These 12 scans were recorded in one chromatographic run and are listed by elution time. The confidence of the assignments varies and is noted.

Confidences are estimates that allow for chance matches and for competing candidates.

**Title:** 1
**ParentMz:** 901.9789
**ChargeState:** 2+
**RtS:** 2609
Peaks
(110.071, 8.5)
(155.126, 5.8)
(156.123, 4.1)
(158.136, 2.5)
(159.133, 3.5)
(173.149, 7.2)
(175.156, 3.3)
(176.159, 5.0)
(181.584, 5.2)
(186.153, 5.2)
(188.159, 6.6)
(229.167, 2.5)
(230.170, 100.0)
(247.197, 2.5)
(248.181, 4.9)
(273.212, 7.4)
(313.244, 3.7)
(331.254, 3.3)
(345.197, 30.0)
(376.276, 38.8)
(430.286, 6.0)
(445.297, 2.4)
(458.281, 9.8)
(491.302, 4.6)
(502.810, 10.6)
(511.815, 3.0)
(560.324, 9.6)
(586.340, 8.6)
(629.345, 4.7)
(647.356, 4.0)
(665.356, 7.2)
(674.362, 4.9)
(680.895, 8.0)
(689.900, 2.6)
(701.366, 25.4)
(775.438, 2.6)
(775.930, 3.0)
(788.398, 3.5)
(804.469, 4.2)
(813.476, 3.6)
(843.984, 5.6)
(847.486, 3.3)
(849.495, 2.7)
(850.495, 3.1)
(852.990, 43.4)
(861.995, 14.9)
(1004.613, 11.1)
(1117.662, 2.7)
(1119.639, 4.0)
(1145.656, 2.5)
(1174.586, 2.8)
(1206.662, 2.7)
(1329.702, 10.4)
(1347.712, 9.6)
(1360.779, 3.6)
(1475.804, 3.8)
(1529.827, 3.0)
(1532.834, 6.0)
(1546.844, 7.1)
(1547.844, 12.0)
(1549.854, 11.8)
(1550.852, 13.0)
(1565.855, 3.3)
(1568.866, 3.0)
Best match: [+229.1629]-DLQDSK[+229.1629]S[+79.9663]DK[+229.1629]
Estimated probability: 99%
Identified fragments: y1 (376.276), y2 (491.302), b1 (345.197), b2 (458.281), b3 (586.340), b4 (701.366), b5 (788.398), b6 (1145.656), y3-H3PO4 (560.324), y5-H3PO4 (1004.613), y5-H3PO4²⁺ (502.810), y6-H3PO4 (1119.639), y8-H3PO4 (1360.779), y8-H3PO4²⁺ (680.895), b8-H3PO4 (1329.702), b8-H3PO4²⁺ (665.356), a2 (430.286), a6 (1117.662), prec-H3PO4²⁺ (852.990), int SK[+229.1629] (445.297), whole tag (230.170)

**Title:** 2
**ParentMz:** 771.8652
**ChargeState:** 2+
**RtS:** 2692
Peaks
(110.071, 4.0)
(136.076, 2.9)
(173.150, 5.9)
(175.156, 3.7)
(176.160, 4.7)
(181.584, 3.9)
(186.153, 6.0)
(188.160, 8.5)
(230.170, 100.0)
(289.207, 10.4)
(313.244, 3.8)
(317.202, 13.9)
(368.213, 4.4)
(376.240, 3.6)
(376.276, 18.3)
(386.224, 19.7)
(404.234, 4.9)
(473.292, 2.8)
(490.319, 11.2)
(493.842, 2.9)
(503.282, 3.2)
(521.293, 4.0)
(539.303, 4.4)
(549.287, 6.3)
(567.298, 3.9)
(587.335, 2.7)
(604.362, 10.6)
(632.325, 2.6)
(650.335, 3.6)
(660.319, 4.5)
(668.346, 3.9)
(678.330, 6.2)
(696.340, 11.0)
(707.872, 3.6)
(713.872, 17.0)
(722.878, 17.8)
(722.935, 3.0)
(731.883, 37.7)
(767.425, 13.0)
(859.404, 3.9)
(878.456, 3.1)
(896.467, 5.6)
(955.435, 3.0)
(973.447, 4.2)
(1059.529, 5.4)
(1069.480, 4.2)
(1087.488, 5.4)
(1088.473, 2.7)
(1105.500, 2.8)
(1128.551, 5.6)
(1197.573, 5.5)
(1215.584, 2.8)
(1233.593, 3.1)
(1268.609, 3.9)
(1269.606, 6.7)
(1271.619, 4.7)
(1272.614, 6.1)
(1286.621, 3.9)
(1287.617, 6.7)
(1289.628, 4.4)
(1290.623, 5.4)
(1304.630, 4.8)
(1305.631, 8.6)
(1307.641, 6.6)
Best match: [+229.1629]-SS[+79.9663]YEYNNK[+229.1629]
Estimated probability: 99%
Identified fragments: y1 (376.276), y2 (490.319), y3 (604.362), y4 (767.425), y5 (896.467), y6 (1059.529), b1 (317.202), y2-NH3 (473.292), y3-NH3 (587.335), y5-H2O (878.456), y7-H3PO4 (1128.551), b2-H3PO4 (386.224), b3-H3PO4 (549.287), b4-H3PO4 (678.330), b6-H3PO4 (955.435), b7-H3PO4 (1069.480), a1 (289.207), prec-H3PO4²⁺ (722.878), Y immonium (136.076), whole tag (230.170)

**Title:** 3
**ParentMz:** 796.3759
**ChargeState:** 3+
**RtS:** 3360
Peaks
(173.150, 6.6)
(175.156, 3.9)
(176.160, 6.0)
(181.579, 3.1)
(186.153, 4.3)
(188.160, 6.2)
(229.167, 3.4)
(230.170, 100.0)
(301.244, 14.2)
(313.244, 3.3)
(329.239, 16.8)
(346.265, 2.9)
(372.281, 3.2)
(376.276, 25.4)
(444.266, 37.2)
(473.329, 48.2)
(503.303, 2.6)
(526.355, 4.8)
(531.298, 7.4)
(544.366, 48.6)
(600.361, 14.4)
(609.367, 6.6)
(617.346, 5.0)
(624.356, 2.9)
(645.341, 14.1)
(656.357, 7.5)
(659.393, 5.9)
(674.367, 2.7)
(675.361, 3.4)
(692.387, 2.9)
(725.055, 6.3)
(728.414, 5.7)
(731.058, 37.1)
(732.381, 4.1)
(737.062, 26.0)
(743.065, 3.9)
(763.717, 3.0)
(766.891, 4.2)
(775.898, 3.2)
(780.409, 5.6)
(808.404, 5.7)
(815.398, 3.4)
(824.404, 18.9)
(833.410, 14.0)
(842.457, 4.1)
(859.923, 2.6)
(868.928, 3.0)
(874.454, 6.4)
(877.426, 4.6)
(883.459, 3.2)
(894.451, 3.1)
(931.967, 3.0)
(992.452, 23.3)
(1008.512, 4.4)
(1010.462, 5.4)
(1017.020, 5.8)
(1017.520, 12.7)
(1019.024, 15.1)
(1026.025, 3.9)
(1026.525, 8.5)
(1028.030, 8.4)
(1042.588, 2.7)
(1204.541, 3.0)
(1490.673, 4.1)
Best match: [+229.1629]-VDSNYS[+79.9663]DK[+229.1629]NS[+79.9663]DAPK[+229.1629]
Estimated probability: 99%
Identified fragments: y1 (376.276), y2 (473.329), y3 (544.366), y4 (659.393), b1 (329.239), b2 (444.266), b3 (531.298), b4 (645.341), b5 (808.404), y3-H2O (526.355), y5-H3PO4 (728.414), y6-H3PO4 (842.457), y7-H3PO4²⁺ (600.361), b6-H3PO4 (877.426), b7-H3PO4 (992.452), b8-H3PO4²⁺ (675.361), b9-H3PO4²⁺ (732.381), a1 (301.244), a3 (503.303), a4 (617.346), a5 (780.409), prec-H3PO4³⁺ (763.717), whole tag (230.170)

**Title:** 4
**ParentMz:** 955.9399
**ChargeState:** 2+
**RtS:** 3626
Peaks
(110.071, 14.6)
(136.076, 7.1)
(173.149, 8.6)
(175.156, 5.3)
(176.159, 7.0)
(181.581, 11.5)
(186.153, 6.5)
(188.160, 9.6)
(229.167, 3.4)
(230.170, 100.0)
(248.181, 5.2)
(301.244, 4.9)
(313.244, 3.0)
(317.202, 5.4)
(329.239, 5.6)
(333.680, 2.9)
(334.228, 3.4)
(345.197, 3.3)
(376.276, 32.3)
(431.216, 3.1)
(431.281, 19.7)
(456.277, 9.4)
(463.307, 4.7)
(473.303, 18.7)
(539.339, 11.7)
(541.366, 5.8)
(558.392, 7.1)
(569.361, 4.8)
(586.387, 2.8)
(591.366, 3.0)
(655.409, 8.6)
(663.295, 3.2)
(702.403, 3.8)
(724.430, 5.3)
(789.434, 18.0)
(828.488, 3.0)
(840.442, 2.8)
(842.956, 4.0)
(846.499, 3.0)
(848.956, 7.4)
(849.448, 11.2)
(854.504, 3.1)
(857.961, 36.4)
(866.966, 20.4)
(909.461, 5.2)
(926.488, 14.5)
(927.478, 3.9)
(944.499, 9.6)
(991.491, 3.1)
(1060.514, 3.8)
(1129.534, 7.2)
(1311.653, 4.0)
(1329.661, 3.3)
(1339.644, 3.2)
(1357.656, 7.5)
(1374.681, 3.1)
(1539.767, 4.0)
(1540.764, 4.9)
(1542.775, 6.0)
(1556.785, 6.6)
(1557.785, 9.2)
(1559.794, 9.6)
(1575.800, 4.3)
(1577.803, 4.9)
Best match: [+229.1629]-SRIS[+79.9663]S[+79.9663]SDSYYK[+229.1629]
Estimated probability: 85%
Alternatives: [+229.1629]-SRIS[+79.9663]SS[+79.9663]DSYYK[+229.1629] 10%
Identified fragments for the first candidate: y1 (376.276), y2 (539.339), y3 (702.403), y4 (789.434), y6 (991.491), b1 (317.202), b2 (473.303), b3 (586.387), y7-H3PO4 (1060.514), b2-NH3 (456.277), b3-NH3 (569.361), b4-H3PO4 (655.409), a3 (558.392), Y immonium (136.076), whole tag (230.170)

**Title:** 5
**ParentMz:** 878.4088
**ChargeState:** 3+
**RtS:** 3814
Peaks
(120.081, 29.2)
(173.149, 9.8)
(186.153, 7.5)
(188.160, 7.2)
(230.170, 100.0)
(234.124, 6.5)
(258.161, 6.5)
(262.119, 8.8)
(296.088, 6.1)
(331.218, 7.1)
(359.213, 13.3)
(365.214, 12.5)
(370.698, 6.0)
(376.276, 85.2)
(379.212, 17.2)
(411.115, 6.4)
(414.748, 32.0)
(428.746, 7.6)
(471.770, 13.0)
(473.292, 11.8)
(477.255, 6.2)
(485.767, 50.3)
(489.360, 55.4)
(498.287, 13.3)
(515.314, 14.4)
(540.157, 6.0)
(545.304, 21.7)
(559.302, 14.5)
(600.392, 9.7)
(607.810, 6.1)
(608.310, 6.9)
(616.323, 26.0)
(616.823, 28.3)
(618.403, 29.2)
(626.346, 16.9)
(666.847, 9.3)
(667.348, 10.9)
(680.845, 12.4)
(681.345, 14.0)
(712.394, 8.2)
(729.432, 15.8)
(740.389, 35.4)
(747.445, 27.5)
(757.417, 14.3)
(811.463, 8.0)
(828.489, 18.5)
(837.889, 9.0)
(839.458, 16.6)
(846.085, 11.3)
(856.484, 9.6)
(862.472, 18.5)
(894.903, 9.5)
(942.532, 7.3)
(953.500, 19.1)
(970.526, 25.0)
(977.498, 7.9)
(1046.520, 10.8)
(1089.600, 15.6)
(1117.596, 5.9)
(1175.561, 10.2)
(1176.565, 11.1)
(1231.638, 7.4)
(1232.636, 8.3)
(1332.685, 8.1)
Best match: [+229.1629]-ERQNVNFNEES[+79.9663]DDEELK[+229.1629]
Estimated probability: 99%
Identified fragments: y1 (376.276), y2 (489.360), y3 (618.403), y4 (747.445), y5 (862.472), y6 (977.498), b1 (359.213), b2 (515.314), b2²⁺ (258.161), b4 (757.417), b4²⁺ (379.212), b5 (856.484), b5²⁺ (428.746), b6 (970.526), b6²⁺ (485.767), b7 (1117.596), b7²⁺ (559.302), b8 (1231.638), b8²⁺ (616.323), b9²⁺ (680.845), y3-H2O (600.392), y4-H2O (729.432), y7-H3PO4 (1046.520), y8-H3PO4 (1175.561), b2-NH3 (498.287), b3-NH3 (626.346), b4-NH3 (740.389), b4-NH3²⁺ (370.698), b5-NH3 (839.458), b6-NH3 (953.500), b6-NH3²⁺ (477.255), b8-NH3²⁺ (607.810), b13-H3PO4²⁺ (894.903), a1 (331.218), a5 (828.489), a6 (942.532), a7 (1089.600), int NF-CO (234.124), int NF (262.119), F immonium (120.081), whole tag (230.170), b8-NH3²⁺ iso1 (608.310), b8²⁺ iso1 (616.823), b9²⁺ iso1 (681.345), y8-H3PO4 iso1 (1176.565), b8 iso1 (1232.636)

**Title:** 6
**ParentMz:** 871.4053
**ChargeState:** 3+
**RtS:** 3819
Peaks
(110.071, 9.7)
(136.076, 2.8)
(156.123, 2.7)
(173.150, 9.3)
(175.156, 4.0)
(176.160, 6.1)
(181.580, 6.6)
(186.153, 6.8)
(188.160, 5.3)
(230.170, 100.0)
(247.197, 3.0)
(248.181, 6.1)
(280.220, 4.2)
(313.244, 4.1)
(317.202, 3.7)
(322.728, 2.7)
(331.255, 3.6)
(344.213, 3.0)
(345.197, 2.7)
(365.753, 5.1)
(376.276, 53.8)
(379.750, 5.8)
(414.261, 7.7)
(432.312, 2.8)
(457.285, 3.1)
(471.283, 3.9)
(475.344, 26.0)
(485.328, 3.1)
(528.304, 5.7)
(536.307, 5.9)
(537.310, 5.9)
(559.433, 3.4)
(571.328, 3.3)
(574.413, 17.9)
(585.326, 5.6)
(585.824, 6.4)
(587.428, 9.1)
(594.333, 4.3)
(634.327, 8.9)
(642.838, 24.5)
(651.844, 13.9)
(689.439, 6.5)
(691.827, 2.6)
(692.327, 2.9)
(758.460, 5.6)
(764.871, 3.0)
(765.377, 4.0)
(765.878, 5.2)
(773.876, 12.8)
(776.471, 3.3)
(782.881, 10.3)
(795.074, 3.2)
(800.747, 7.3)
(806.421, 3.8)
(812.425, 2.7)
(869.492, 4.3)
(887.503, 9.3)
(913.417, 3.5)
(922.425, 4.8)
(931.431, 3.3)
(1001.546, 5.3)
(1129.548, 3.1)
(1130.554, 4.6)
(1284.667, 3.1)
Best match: [+229.1629]-K[+229.1629]GNS[+79.9663]NNNDMNES[+79.9663]DVVK[+229.1629]
Estimated probability: 99%
Identified fragments: y1 (376.276), y2 (475.344), y3 (574.413), y4 (689.439), b1 (587.428), b2²⁺ (322.728), b3²⁺ (379.750), b8²⁺ (691.827), y5-H3PO4 (758.460), y6-H3PO4 (887.503), y7-H3PO4 (1001.546), b4-H3PO4²⁺ (414.261), b5-H3PO4²⁺ (471.283), b6-H3PO4²⁺ (528.304), b7-H3PO4²⁺ (585.326), b8-H3PO4 (1284.667), b8-H3PO4²⁺ (642.838), b10-H3PO4²⁺ (765.377), a1 (559.433), whole tag (230.170), b7-H3PO4²⁺ iso1 (585.824), b8²⁺ iso1 (692.327), b10-H3PO4²⁺ iso1 (765.878)

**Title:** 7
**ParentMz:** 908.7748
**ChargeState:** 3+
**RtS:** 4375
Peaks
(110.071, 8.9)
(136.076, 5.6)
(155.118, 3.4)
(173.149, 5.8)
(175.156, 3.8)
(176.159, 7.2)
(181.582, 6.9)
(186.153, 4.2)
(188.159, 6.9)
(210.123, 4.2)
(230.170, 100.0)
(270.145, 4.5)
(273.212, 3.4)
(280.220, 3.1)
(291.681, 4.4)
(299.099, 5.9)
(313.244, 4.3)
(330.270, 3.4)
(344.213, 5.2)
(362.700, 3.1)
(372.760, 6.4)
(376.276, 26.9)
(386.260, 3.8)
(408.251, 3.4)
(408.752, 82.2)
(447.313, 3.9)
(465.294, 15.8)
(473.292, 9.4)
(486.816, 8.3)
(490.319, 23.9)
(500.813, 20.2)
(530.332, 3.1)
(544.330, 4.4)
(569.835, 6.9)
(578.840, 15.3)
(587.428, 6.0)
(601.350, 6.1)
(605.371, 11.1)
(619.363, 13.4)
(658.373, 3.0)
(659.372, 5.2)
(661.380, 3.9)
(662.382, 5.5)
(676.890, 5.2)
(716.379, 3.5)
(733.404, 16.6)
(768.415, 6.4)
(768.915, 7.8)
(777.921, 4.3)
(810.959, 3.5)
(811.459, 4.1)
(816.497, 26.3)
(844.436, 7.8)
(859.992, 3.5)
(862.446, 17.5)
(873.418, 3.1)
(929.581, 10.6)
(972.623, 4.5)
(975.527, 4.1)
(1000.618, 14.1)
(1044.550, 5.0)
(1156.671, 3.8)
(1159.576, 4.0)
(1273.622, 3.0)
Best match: [+229.1629]-K[+229.1629]NDLASS[+79.9663]VNDS[+79.9663]IENENK[+229.1629]
Estimated probability: 95%
Identified fragments: y1 (376.276), y2 (490.319), y3 (619.363), y4 (733.404), y5 (862.446), y6 (975.527), b1 (587.428), b3 (816.497), b3²⁺ (408.752), b4 (929.581), b4²⁺ (465.294), b5 (1000.618), b5²⁺ (500.813), b6²⁺ (544.330), y2-NH3 (473.292), y3-H2O (601.350), y4-NH3 (716.379), y5-H2O (844.436), y7-H3PO4 (1044.550), y8-H3PO4 (1159.576), y9-H3PO4 (1273.622), b7-H3PO4 (1156.671), b7-H3PO4²⁺ (578.840), a5 (972.623), whole tag (230.170)

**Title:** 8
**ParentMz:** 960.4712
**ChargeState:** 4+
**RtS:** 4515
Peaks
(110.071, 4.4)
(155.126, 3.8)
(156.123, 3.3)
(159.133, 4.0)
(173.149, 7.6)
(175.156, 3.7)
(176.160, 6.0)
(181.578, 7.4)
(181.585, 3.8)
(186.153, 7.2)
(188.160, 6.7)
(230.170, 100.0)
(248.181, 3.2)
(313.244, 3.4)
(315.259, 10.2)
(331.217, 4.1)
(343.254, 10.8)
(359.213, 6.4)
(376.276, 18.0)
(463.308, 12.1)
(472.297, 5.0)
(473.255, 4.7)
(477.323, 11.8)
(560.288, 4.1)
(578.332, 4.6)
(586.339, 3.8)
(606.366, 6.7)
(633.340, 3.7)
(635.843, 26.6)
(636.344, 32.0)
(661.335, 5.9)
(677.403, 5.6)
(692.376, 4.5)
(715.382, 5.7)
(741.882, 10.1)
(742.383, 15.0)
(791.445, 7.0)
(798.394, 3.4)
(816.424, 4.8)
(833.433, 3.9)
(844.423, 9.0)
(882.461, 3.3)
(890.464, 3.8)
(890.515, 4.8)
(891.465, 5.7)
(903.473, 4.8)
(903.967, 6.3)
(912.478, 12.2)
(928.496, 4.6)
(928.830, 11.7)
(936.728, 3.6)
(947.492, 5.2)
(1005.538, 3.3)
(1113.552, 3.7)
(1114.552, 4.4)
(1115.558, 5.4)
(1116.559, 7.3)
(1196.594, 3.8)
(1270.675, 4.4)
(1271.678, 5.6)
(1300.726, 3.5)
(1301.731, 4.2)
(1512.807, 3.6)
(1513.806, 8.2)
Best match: [+229.1629]-IENEELNNVESDK[+229.1629]YK[+229.1629]S[+79.9663]ENEDNDSK[+229.1629]
Estimated probability: 40%
Alternatives: [+229.1629]-IENEELNNVES[+79.9663]DK[+229.1629]YK[+229.1629]SENEDNDSK[+229.1629] 35%; [+229.1629]-IENEELNNVESDK[+229.1629]Y[+79.9663]K[+229.1629]SENEDNDSK[+229.1629] 15%
Identified fragments for the first candidate: y1 (376.276), y2 (463.308), y3 (578.332), y4 (692.376), b1 (343.254), b2 (472.297), b3 (586.339), b4 (715.382), b5 (844.423), a1 (315.259), a5 (816.424), whole tag (230.170)

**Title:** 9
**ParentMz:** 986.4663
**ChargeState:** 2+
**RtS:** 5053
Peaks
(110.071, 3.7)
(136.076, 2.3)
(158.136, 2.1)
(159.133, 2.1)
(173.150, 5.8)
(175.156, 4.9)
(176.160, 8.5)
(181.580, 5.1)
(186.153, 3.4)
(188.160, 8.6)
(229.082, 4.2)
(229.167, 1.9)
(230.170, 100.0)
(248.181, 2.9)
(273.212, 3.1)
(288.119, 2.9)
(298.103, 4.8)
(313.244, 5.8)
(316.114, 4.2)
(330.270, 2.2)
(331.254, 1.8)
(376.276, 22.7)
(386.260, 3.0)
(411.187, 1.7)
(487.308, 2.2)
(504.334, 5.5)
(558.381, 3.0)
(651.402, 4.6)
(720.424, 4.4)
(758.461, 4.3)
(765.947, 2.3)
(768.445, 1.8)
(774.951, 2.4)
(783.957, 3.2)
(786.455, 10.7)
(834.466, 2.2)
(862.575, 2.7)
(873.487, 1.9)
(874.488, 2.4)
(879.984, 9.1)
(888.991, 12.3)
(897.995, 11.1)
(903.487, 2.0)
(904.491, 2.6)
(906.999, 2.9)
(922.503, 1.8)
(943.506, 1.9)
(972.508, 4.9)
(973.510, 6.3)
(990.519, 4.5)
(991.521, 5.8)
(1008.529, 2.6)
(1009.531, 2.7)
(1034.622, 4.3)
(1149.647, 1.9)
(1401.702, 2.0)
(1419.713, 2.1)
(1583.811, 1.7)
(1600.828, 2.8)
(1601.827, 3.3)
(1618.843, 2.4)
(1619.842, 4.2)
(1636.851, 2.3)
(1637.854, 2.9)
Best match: [+42.0106]-ADSIK[+229.1629]SS[+79.9663]NS[+79.9663]FQK[+229.1629]
Estimated probability: 90%
Identified fragments: y1 (376.276), y2 (504.334), y3 (651.402), b2 (229.082), b3 (316.114), b5 (786.455), b6 (873.487), y2-NH3 (487.308), y4-H3PO4 (720.424), y5-H3PO4 (834.466), b3-H2O (298.103), b4-H2O (411.187), b5-H2O (768.445), a3 (288.119), a5 (758.461), int SIK[+229.1629] (558.381), whole tag (230.170)

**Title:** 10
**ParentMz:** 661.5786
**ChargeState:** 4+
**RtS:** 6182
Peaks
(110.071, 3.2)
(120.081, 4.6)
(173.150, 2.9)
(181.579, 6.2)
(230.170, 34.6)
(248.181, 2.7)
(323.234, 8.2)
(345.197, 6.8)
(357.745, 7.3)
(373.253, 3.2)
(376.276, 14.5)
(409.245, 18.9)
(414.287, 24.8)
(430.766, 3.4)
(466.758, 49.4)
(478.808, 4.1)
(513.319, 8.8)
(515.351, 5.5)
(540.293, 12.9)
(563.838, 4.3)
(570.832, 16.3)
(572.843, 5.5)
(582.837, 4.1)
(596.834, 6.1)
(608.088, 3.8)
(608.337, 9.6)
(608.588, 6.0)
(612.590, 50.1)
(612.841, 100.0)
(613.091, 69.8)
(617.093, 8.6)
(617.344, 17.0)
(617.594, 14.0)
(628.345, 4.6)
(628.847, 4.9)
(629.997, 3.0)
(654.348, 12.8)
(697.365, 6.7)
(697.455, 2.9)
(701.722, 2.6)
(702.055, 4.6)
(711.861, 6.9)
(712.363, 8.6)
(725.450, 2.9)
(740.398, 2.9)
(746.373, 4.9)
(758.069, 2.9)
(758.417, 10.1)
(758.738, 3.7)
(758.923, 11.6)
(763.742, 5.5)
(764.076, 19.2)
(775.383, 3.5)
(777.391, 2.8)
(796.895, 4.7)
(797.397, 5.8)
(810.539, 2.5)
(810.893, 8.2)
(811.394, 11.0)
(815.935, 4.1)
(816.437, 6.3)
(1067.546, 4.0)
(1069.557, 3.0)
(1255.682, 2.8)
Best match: [+229.1629]-DK[+229.1629]DDFIDDS[+79.9663]EIS[+79.9663]LRK[+229.1629]
Estimated probability: 99%
Identified fragments: y1 (376.276), y3²⁺ (323.234), b1 (345.197), b3²⁺ (409.245), b4²⁺ (466.758), b5²⁺ (540.293), b6²⁺ (596.834), b7²⁺ (654.348), b8²⁺ (711.861), y2-NH3 (515.351), y4-H3PO4²⁺ (357.745), y5-H3PO4²⁺ (414.287), y6-H3PO4²⁺ (478.808), b9-H3PO4²⁺ (746.373), b10-H3PO4²⁺ (810.893), F immonium (120.081), whole tag (230.170), b8²⁺ iso1 (712.363), b10-H3PO4²⁺ iso1 (811.394)

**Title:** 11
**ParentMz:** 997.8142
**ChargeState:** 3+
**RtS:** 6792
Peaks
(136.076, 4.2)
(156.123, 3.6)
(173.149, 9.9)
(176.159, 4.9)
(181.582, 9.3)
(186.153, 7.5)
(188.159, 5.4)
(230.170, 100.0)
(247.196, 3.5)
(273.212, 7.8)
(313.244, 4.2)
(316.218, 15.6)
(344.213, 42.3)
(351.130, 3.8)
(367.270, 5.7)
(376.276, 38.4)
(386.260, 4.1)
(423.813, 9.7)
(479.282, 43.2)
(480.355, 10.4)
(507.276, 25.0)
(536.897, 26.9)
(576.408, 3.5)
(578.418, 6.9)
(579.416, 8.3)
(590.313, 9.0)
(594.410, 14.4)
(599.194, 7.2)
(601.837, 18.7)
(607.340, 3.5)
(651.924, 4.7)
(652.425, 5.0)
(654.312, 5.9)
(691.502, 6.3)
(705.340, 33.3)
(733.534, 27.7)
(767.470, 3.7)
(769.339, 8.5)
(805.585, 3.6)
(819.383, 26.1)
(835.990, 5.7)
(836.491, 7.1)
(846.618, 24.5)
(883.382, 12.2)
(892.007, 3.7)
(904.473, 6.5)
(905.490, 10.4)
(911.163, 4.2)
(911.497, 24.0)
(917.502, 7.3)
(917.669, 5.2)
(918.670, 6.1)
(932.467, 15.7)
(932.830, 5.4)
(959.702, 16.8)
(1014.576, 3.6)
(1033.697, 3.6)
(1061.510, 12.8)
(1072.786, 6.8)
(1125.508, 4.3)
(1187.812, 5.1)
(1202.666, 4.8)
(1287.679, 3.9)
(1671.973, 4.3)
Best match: [+229.1629]-NYM[+15.9949]DNLES[+79.9663]S[+79.9663]TEDDIIIK[+229.1629]K[+229.1629]
Estimated probability: 45%
Alternatives: [+229.1629]-NYM[+15.9949]DNLESS[+79.9663]T[+79.9663]EDDIIIK[+229.1629]K[+229.1629] 30%; [+229.1629]-NYM[+15.9949]DNLES[+79.9663]ST[+79.9663]EDDIIIK[+229.1629]K[+229.1629] 25%
Identified fragments for the first candidate: y1 (376.276), y2 (733.534), y2²⁺ (367.270), y3 (846.618), y3²⁺ (423.813), y4 (959.702), y4²⁺ (480.355), y5 (1072.786), y5²⁺ (536.897), y6 (1187.812), y6²⁺ (594.410), y7²⁺ (651.924), b1 (344.213), b2 (507.276), b3 (654.312), b4 (769.339), b5 (883.382), b7 (1125.508), b3-CH4SO (590.313), b4-CH4SO (705.340), b5-CH4SO (819.383), b6-CH4SO (932.467), b7-CH4SO (1061.510), a1 (316.218), a2 (479.282), Y immonium (136.076), whole tag (230.170), y7²⁺ iso1 (652.425)

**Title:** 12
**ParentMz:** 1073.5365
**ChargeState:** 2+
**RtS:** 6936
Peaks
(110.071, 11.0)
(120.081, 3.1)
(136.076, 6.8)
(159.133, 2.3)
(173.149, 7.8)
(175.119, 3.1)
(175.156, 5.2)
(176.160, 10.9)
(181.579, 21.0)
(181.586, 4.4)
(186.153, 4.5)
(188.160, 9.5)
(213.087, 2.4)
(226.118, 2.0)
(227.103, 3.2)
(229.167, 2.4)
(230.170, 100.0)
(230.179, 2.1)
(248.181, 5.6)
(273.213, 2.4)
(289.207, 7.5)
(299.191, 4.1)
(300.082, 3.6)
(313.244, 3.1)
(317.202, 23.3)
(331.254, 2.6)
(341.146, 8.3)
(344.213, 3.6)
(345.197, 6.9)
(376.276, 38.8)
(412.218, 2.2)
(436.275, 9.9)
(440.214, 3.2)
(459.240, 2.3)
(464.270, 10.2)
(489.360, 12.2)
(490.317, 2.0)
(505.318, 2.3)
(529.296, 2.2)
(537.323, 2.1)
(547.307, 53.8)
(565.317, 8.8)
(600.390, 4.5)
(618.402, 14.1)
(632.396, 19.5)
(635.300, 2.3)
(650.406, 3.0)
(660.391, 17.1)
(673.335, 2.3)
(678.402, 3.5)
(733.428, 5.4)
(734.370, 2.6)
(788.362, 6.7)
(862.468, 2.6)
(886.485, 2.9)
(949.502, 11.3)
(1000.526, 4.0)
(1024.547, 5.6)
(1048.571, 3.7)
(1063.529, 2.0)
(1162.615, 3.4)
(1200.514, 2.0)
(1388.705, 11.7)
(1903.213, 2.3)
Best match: [+229.1629]-SFT[+79.9663]LPENVSEDEIK[+229.1629]
Estimated probability: 99%
Identified fragments: y1 (376.276), y2 (489.360), y3 (618.402), y4 (733.428), y5 (862.468), y6 (949.502), y7 (1048.571), y8 (1162.615), y10 (1388.705), b1 (317.202), b2 (464.270), y3-H2O (600.390), b3-H3PO4 (547.307), b4-H3PO4 (660.391), b6-H3PO4 (886.485), b7-H3PO4 (1000.526), a1 (289.207), a2 (436.275), prec-H3PO4²⁺ (1024.547), int PE (227.103), int PEN (341.146), int PENV (440.214), F immonium (120.081), whole tag (230.170)

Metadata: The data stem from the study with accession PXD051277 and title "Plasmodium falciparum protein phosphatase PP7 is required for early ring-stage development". The sample comes from Plasmodium falciparum 3D7. Saponin-lysed schizont pellets, urea lysis, LysC/trypsin digestion, TMT10plex labelling and pooling, SMOAC (TiO2 then Fe-NTA) phosphopeptide enrichment, basic reversed-phase fractionation; Orbitrap Eclipse with HCD MS2 or SPS-MS3 acquisition. Sample conditions: strain: 3D7 DiCre PP7-HA:loxP; material: schizonts (saponin-lysed parasite pellet); medium: RPMI 1640 with Albumax II in human erythrocytes; extract: SMOAC phosphopeptide enrichment, basic reversed-phase fractionation; tmt channels: vehicle (DMSO) vs rapamycin-induced PP7 disruption, 5 each; fraction: fraction 4. enzyme=trypsin. Spectra were recorded on Orbitrap Eclipse using HCD fragmentation.